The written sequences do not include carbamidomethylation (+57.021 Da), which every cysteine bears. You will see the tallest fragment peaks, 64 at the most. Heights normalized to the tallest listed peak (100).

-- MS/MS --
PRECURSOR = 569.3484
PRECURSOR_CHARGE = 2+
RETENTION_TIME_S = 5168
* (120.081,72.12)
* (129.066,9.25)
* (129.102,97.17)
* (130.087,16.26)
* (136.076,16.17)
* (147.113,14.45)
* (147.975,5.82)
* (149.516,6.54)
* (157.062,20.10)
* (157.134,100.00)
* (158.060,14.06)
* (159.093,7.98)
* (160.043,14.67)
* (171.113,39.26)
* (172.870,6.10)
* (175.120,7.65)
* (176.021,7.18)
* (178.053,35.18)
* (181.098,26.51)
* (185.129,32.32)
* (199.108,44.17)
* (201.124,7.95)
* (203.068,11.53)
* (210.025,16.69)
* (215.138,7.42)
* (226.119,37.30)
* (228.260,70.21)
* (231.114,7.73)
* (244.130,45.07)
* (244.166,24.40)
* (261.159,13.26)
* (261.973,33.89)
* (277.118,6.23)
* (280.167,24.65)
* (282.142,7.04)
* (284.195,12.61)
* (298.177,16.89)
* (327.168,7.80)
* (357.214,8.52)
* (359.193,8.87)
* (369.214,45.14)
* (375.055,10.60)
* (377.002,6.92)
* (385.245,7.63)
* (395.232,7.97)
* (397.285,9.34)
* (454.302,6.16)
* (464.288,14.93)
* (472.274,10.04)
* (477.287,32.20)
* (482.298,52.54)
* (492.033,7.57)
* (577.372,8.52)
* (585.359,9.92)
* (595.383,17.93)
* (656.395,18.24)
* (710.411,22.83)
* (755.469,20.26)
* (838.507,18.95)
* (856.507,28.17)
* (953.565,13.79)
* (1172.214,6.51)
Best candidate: ALPTVALIDKP - high
Mods: none
Molecular formula: C53H92N12O15
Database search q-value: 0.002
Specificity: one end was not made by the enzyme
Order not shown by the fragments: A1-L2, K10-P11
Fragment ions:
  157.134 a2
  185.129 b2
  244.166 y2
  280.167 int PTV-18
  284.195 int VAL
  298.177 int PTV
  357.214 int IDK
  359.193 y3
  369.214 int PTVA
  385.245 int TVAL
  454.302 a5
  464.288 b5-18
  472.274 y4
  477.287 y9^2
  482.298 b5
  585.359 y5
  595.383 int PTVALI
  656.395 y6
  755.469 y7
  838.507 y8-18
  856.507 y8
  953.565 y9

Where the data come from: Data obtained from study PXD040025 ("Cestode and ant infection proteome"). Species of origin: Temnothorax nylanderi. Peptides were produced with trypsin as the protease. Mass spectrometer: Q Exactive HF. Fragmentation method: HCD.